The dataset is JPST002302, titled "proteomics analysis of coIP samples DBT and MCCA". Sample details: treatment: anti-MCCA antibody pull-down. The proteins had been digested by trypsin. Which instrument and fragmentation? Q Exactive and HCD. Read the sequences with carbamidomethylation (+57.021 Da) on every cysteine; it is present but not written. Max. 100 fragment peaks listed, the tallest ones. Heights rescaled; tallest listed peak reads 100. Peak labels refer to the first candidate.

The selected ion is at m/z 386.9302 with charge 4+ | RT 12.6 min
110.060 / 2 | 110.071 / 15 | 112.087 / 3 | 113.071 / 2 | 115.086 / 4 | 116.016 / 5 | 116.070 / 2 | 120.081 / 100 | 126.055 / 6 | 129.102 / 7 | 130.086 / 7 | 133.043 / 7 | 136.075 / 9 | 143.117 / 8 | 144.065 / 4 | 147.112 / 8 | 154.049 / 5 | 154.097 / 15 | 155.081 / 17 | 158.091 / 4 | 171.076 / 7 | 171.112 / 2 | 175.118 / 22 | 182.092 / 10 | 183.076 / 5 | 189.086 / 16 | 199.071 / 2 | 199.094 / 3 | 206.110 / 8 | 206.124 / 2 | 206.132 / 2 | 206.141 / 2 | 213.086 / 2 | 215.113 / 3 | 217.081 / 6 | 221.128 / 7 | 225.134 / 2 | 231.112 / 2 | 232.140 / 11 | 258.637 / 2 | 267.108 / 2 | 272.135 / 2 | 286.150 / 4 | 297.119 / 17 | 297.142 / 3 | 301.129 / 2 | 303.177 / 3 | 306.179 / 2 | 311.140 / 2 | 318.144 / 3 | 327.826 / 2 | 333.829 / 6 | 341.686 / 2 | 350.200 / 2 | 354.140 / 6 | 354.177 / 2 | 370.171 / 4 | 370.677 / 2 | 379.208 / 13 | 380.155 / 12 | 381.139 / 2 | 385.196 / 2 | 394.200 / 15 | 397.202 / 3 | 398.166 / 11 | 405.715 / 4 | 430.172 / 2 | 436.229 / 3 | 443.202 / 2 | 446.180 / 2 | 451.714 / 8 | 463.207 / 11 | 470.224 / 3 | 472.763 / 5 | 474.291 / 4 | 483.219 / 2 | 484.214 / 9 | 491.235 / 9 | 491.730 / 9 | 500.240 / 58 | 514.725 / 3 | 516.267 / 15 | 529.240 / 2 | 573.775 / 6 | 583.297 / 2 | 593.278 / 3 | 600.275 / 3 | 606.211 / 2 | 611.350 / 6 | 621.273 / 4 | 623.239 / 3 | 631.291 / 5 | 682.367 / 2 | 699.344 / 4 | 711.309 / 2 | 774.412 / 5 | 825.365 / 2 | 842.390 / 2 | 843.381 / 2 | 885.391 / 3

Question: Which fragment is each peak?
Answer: {"y1 +R": 175.118, "y2 +G": 232.140, "y3 +F": 379.208, "y4 +H": 516.267, "y4^2": 258.637, "y5 +D": 631.291, "y6^2 +R": 394.200, "y7^2 +D": 451.714, "y8^2 +P": 500.240, "y8^3": 333.829, "y9^2 +F": 573.775, "b2 +[Gln->pyro-Glu]-QA": 183.076, "y1-NH3": 158.091, "y2-NH3": 215.113, "y6-H2O^2": 385.196, "y7-NH3": 885.391, "y7-NH3^2": 443.202, "y8-H2O^2": 491.235, "y8-NH3^2": 491.730, "b4-H2O": 381.139, "a2": 155.081, "int DT-CO": 189.086, "int DT-H2O": 199.071, "int PD": 213.086, "int DT": 217.081, "int DR": 272.135, "int PDRD": 484.214, "int PDRDH": 621.273, "imm H": 110.071, "imm R-NH3": 112.087, "imm F": 120.081}

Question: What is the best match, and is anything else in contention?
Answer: [Gln->pyro-Glu]-QADTFPDRDHFGR
Probability correct: 0.90
Other candidates: nothing close